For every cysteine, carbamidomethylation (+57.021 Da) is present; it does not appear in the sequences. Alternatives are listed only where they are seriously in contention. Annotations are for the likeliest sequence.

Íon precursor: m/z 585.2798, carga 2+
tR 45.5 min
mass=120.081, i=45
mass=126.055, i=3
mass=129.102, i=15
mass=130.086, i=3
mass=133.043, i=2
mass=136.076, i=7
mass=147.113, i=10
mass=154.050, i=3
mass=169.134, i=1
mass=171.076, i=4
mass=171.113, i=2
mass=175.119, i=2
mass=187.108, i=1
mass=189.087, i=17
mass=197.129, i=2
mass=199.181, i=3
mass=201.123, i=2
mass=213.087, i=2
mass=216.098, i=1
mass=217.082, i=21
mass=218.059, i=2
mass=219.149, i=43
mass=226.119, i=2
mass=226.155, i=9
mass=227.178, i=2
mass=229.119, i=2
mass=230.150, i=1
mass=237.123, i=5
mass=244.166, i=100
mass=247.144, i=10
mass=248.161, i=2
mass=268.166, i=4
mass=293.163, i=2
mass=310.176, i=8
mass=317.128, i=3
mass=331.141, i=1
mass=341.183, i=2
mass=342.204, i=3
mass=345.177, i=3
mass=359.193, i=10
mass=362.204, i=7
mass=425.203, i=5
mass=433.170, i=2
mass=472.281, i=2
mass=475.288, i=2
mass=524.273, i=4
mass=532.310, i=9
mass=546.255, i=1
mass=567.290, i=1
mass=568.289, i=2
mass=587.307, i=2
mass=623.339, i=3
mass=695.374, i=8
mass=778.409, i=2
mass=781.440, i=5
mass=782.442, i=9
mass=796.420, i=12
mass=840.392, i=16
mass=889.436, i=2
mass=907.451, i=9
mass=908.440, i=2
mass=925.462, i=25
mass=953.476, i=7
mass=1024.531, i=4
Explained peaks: b2 = 217.082 | a2 = 189.087 | y7 = 840.392 | y1-18 = 129.102 | y1 = 147.113 | y2 = 310.176 | y8 = 953.476 | imm(Y) = 136.076 | y3 = 425.203 | y4 = 524.273 | y1-17 = 130.086 | GCV internal = 317.128 | y5 = 623.339 | imm(C(cam)) = 133.043 | IGC internal = 331.141
Suggested sequence: SEIGCVVDYK (confidence 0.99)
Molecular formula: C50H80N12O18S
Theoretical neutral mass: 1168.5434 Da
Error: +1.4 ppm
Share of listed intensity explained: 24%
Backbone bonds with an ion: 7 of 9
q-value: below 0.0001
Source protein: Phosphoglucosamine mutase (glmM, H9UDB5)
Position in protein: 132-141
Neutral mass: 1168.545 Da

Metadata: The sample under study is from Fervidobacterium pennivorans DSM 9078. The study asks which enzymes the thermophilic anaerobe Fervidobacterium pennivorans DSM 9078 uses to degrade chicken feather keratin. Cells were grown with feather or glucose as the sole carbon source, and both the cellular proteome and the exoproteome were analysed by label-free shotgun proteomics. Proteolysis: trypsin. Tandem mass spectra were obtained on Orbitrap Exploris 480.